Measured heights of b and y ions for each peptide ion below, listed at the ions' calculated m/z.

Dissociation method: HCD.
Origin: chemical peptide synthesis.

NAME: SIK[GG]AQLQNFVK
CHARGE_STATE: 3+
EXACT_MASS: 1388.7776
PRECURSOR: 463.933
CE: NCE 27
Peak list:
147.1128 0.21 (y1) / 197.1284 0.02 (y3 2+) / 201.1234 0.30 (b2) / 222.1343 0.03 (b3 2+) / 246.1812 0.11 (y2) / 257.6528 0.03 (b4 2+) / 318.1792 0.03 (y5 2+) / 321.6821 0.10 (b5 2+)
374.7213 0.05 (y6 2+) / 378.2242 0.03 (b6 2+) / 393.2496 0.10 (y3) / 443.2613 0.21 (b3) / 474.2691 0.02 (y8 2+) / 507.2926 0.47 (y4) / 514.2984 0.08 (b4) / 572.8091 0.02 (b9 2+)
595.3380 1.00 (y9 2+) / 635.3511 0.62 (y5) / 642.3569 0.28 (b5) / 651.8801 0.03 (y10 2+) / 748.4352 0.55 (y6) / 755.4410 0.06 (b6) / 876.4938 0.17 (y7) / 883.4996 0.01 (b7)
947.5309 0.10 (y8)
$$$$

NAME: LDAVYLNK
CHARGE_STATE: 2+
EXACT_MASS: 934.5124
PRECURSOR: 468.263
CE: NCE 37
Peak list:
147.1128 0.24 (y1) / 229.1183 0.94 (b2) / 261.1557 1.00 (y2) / 300.1554 0.26 (b3) / 354.2080 0.02 (y6 2+) / 374.2398 0.45 (y3) / 399.2238 0.05 (b4) / 537.3031 0.49 (y4)
562.2871 0.03 (b5) / 636.3715 0.12 (y5) / 707.4086 0.16 (y6) / 822.4356 0.14 (y7)
$$$$

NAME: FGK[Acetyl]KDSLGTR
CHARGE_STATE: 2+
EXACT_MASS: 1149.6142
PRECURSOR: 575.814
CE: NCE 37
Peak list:
175.1190 0.14 (y1) / 205.0972 0.05 (b2) / 333.1881 0.14 (y3) / 375.2027 0.42 (b3) / 388.7167 0.12 (y7 2+) / 446.2722 0.10 (y4) / 473.7694 0.34 (y8 2+) / 502.2802 0.47 (y9 2+)
503.2976 0.02 (b4) / 533.3042 0.63 (y5) / 618.3246 0.05 (b5) / 648.3311 1.00 (y6) / 705.3566 0.02 (b6) / 776.4261 0.96 (y7) / 818.4407 0.01 (b7) / 946.5316 0.12 (y8)
1003.5531 0.15 (y9)
$$$$

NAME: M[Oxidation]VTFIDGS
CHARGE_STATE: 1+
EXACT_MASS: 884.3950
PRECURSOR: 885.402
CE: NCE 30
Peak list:
163.0713 0.03 (y2) / 247.1111 1.00 (b2) / 278.0983 0.08 (y3) / 348.1588 0.83 (b3) / 391.1823 0.10 (y4) / 495.2272 0.38 (b4) / 538.2507 0.06 (y5) / 608.3112 0.12 (b5)
639.2985 0.07 (y6) / 723.3382 0.04 (b6)
$$$$

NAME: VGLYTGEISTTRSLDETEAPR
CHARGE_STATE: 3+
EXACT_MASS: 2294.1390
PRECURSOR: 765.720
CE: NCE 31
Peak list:
157.0972 0.08 (b2) / 175.1190 0.04 (y1) / 270.1812 0.19 (b3) / 272.1717 0.04 (y2) / 343.2088 0.13 (y3) / 472.2514 0.03 (y4) / 534.2922 0.01 (b5) / 573.2991 0.10 (y5)
587.2966 0.01 (y10 2+) / 637.8204 0.02 (y11 2+) / 688.3442 0.06 (y12 2+) / 702.3417 0.22 (y6) / 731.8602 0.20 (y13 2+) / 788.4023 0.28 (y14 2+) / 817.3687 0.05 (y7) / 852.9236 0.14 (y15 2+)
881.4343 0.77 (y16 2+) / 912.4547 0.06 (b17 2+) / 930.4527 0.01 (y8) / 931.9581 1.00 (y17 2+) / 1013.4898 0.70 (y18 2+) / 1017.4847 0.05 (y9) / 1061.0210 0.02 (b20 2+) / 1070.0319 0.10 (y19 2+)
1098.5426 0.28 (y20 2+)
$$$$

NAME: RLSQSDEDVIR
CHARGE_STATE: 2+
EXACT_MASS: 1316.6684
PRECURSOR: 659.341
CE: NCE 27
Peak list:
175.1190 0.48 (y1) / 270.1924 0.03 (b2) / 288.2030 0.04 (y2) / 387.2714 1.00 (y3) / 466.2094 0.04 (b8 2+) / 485.2831 0.04 (b4) / 502.2984 0.18 (y4) / 515.7437 0.05 (b9 2+)
631.3409 0.68 (y5) / 687.3420 0.77 (b6) / 746.3679 0.02 (y6) / 816.3846 0.16 (b7) / 833.4000 0.04 (y7) / 931.4116 0.89 (b8) / 961.4585 0.02 (y8) / 1030.4800 0.26 (b9)
1048.4906 0.08 (y9) / 1143.5641 0.26 (b10) / 1161.5746 0.10 (y10)
$$$$

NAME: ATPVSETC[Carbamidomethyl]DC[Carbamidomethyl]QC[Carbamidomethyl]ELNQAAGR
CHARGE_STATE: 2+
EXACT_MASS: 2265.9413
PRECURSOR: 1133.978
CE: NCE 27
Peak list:
175.1190 0.03 (y1) / 232.1404 0.16 (y2) / 270.1448 0.03 (b3) / 303.1775 0.13 (y3) / 369.2133 0.05 (b4) / 374.2146 0.14 (y4) / 502.2732 0.07 (y5) / 585.2878 0.03 (b6)
616.3162 0.14 (y6) / 686.3356 0.03 (b7) / 729.4002 0.08 (y7) / 841.8376 0.02 (y14 2+) / 858.4428 0.06 (y8) / 949.8749 0.08 (y16 2+) / 961.3931 0.03 (b9) / 1018.4734 0.11 (y9)
1047.9355 1.00 (y18 2+) / 1098.4594 0.04 (y19 2+) / 1146.5320 0.05 (y10) / 1306.5626 0.10 (y11) / 1421.5896 0.09 (y12) / 1581.6202 0.11 (y13) / 1682.6680 0.12 (y14) / 1811.7106 0.04 (y15)
1898.7426 0.09 (y16)
$$$$

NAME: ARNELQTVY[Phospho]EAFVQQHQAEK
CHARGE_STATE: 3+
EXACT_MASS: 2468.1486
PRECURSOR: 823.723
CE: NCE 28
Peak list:
147.1128 0.26 (y1) / 276.1554 0.18 (y2) / 347.1925 0.24 (y3) / 407.2143 0.14 (b7 2+) / 434.7172 0.13 (y7 2+) / 456.7485 0.05 (b8 2+) / 471.2310 0.15 (b4) / 475.2511 0.23 (y4)
484.2514 0.32 (y8 2+) / 557.7856 0.49 (y9 2+) / 578.2634 0.53 (b9 2+) / 584.3151 0.25 (b5) / 593.3042 0.26 (y10 2+) / 612.3100 0.49 (y5) / 642.7847 0.85 (b10 2+) / 657.8255 0.06 (y11 2+)
678.3032 0.59 (b11 2+) / 712.3737 0.55 (b6) / 740.3686 0.37 (y6) / 751.8374 0.12 (b12 2+) / 779.3403 0.14 (y12 2+) / 801.3716 0.10 (b13 2+) / 813.4213 0.48 (b7) / 828.8745 0.11 (y13 2+)
868.4272 1.00 (y7) / 879.3984 0.18 (y14 2+) / 912.4897 0.76 (b8) / 929.4302 0.05 (b15 2+) / 967.4955 0.78 (y8) / 997.9597 0.13 (b16 2+) / 1061.9889 0.18 (b17 2+) / 1097.5074 0.24 (b18 2+)
1114.5640 0.65 (y9) / 1121.5125 0.04 (y18 2+) / 1155.5194 0.18 (b9) / 1162.0288 0.30 (b19 2+) / 1185.6011 0.28 (y10) / 1284.5620 0.23 (b10) / 1314.6437 0.15 (y11) / 1355.5991 0.56 (b11)
1502.6675 0.33 (b12) / 1557.6733 0.18 (y12) / 1601.7360 0.11 (b13)
$$$$

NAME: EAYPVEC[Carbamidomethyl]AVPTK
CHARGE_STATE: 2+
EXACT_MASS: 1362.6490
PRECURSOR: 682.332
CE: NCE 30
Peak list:
147.1128 0.09 (y1) / 201.0870 0.40 (b2) / 248.1605 0.09 (y2) / 345.2133 0.93 (y3) / 364.1503 0.06 (b3) / 444.2816 0.09 (y4) / 461.2031 0.01 (b4) / 500.7602 0.96 (y9 2+)
515.3188 0.02 (y5) / 582.2919 0.28 (y10 2+) / 675.3494 0.14 (y6) / 804.3920 0.34 (y7) / 903.4604 0.16 (y8) / 920.3818 0.01 (b8) / 1000.5132 1.00 (y9) / 1163.5765 0.07 (y10)
$$$$